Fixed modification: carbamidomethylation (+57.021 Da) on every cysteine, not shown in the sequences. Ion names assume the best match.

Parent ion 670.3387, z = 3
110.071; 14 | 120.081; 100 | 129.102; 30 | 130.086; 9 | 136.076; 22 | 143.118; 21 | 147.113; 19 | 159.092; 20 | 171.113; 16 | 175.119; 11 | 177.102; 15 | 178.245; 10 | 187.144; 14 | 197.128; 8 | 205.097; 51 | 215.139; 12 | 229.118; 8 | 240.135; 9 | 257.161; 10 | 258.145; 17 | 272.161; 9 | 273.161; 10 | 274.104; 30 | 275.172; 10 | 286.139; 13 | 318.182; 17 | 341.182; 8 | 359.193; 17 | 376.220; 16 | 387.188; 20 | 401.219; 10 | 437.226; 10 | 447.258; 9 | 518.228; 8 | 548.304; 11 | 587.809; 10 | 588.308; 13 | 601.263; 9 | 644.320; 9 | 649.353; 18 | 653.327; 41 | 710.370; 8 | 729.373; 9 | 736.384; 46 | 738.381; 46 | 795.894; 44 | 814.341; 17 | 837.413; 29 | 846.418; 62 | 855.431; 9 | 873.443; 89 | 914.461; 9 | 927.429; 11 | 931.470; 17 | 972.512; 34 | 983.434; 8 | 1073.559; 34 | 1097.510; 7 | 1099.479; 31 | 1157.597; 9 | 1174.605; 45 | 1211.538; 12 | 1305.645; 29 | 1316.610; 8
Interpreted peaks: [(110.07, "imm H"), (120.08, "imm F"), (129.10, "y1-H2O"), (130.09, "y1-NH3"), (143.12, "int. GI-CO"), (147.11, "y1"), (171.11, "int. GI"), (177.10, "a2"), (187.14, "int. IT-CO"), (197.13, "int. IT-H2O"), (205.10, "b2"), (215.14, "int. IT"), (257.16, "y2-H2O"), (258.15, "y2-NH3"), (272.16, "int. GIT"), (274.10, "int. TDG"), (275.17, "y2"), (286.14, "int. DGL"), (318.18, "b3"), (359.19, "y3-NH3"), (376.22, "y3"), (387.19, "int. GITD"), (401.22, "b4-H2O"), (437.23, "y8++"), (447.26, "y4"), (548.30, "y5"), (587.81, "y11++"), (588.31, "y11++ iso1"), (644.32, "y12-H2O++"), (649.35, "y6"), (653.33, "y12++"), (729.37, "y14-H2O++"), (736.38, "y7"), (738.38, "y14++"), (795.89, "y15++"), (837.41, "y16-H2O++"), (846.42, "y16++"), (855.43, "y8-H2O"), (873.44, "y8"), (931.47, "y18++"), (972.51, "y9"), (1073.56, "y10"), (1174.61, "y11"), (1305.65, "y12")]
Call: FGITDGLMTTVHSTTATQK
Probability: 0.99
PTMs: none
Chemical formula: C86H141N23O30S
Error: +0.4 ppm
Bonds covered: 17 of 18
Order not shown by the fragments: G6-L7

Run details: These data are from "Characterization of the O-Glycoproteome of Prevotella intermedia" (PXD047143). Material from Prevotella intermedia ATCC 25611 = DSM 20706 was analysed. Sample details: strain: ATCC 25611. The protease here was trypsin. The mass spectrometer used for acquisition was Orbitrap Fusion Lumos.